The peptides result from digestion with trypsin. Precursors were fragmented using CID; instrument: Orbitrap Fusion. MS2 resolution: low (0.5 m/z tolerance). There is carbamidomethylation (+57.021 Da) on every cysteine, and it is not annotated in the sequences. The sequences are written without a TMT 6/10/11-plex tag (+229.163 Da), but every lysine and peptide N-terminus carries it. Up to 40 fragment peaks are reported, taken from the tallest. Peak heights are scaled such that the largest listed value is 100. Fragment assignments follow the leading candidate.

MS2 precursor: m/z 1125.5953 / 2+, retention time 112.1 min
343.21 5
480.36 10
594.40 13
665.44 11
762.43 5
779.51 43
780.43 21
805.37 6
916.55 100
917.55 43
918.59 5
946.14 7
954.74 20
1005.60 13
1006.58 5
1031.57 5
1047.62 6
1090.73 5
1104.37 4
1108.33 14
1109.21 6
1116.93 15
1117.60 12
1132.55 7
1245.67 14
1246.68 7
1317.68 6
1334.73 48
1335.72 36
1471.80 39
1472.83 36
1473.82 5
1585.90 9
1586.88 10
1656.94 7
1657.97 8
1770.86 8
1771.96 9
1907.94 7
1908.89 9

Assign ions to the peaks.
343.21 b1, 480.36 b2, 594.40 b3, 665.44 b4, 762.43 b5-17, 779.51 b5, 780.43 b5 isotope, 916.55 y8, 917.55 y8 isotope, 954.74 y17^2, 1005.60 b7, 1006.58 b7 isotope, 1031.57 y9, 1090.73 a8, 1116.93 p-18^2, 1132.55 y10, 1245.67 y11, 1246.68 y11 isotope, 1317.68 b10-17, 1334.73 b10, 1335.72 b10 isotope, 1471.80 y13, 1472.83 y13 isotope, 1585.90 y14, 1586.88 y14 isotope, 1656.94 y15, 1657.97 y15 isotope, 1770.86 y16, 1771.96 y16 isotope, 1907.94 y17, 1908.89 y17 isotope

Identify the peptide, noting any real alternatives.
#1 IHNANPELTDGQIQAMLR (0.99)

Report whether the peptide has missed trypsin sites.
No missed cleavages.

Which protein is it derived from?
Acetyl-CoA carboxylase 1 (ACACA, Q13085), residues 2232 to 2249.

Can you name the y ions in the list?
y8, y9, y10, y11, y13, y14, y15, y16 and y17.

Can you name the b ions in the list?
b1, b2, b3, b4, b5, b7 and b10.